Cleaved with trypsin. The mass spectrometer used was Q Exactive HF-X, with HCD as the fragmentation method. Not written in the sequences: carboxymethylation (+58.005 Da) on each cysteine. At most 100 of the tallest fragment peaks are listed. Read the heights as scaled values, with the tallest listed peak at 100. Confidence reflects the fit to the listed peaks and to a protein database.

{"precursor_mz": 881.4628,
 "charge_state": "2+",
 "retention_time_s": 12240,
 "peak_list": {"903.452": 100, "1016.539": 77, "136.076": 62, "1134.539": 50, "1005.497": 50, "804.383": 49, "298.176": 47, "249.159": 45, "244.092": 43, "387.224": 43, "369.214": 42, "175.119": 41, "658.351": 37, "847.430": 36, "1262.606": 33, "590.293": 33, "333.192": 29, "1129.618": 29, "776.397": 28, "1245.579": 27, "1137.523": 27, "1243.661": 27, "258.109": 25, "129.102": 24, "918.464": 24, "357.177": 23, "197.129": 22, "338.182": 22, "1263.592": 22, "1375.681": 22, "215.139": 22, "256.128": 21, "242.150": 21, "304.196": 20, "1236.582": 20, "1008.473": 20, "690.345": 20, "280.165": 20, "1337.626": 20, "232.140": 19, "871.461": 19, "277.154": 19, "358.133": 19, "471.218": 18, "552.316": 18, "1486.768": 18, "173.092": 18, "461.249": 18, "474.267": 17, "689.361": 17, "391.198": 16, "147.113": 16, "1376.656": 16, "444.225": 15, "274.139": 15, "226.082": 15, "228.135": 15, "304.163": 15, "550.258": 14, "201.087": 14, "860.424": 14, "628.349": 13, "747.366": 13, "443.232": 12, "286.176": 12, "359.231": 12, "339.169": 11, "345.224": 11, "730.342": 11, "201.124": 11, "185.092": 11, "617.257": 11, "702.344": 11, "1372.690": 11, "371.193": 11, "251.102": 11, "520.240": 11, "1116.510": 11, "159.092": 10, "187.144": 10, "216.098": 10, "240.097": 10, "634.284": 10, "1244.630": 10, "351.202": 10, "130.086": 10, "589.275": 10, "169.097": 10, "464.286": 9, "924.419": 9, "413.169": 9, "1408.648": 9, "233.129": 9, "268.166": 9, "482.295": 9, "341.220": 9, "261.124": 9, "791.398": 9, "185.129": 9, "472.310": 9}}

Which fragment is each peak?
147.11: y1
333.19: y2
461.25: y3
590.29: y4
689.36: y5
776.40: y6
847.43: y7
918.46: y8
1005.50: y9
1134.54: y10
1262.61: y11
1375.68: y12
215.14: b2
387.22: b4
129.10: y1-H2O
130.09: y1-NH3
444.23: y3-NH3
1245.58: y11-NH3
197.13: b2-H2O
298.18: b3-H2O
369.21: b4-H2O
482.30: b5-H2O
187.14: a2
359.23: a4
256.13: internal-TTA-H2O
268.17: internal-TAL-H2O
274.14: internal-TTA
286.18: internal-TAL
339.17: internal-VEQ-H2O
357.18: internal-VEQ
371.19: internal-LQE
159.09: W immonium

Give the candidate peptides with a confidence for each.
{"LTTALQESAASVEQWK": 0.90}

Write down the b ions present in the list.
b2 and b4.

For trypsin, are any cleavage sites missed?
The peptide contains none.